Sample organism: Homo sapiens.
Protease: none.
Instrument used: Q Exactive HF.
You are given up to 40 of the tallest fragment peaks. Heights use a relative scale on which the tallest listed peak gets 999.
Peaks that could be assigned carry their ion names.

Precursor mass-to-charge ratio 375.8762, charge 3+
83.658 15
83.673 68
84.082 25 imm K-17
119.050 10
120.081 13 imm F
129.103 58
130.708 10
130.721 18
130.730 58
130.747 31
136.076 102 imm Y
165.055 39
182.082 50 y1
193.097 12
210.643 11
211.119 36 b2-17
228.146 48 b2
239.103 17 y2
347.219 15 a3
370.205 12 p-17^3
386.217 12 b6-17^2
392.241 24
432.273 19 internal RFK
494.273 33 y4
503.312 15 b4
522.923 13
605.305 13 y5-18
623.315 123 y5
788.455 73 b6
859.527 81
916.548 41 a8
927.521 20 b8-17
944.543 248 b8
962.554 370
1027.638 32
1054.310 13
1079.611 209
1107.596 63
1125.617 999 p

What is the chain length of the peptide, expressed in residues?
The peptide has 9 residues.

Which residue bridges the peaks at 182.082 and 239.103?
A difference of 57.021 is observed; it matches glycine (G), residue mass 57.021.

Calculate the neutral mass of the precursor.
It comes to 1124.607 Da, via (m/z − 1.00728) × 3.

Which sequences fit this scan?
1. ARFKERVGY (0.99)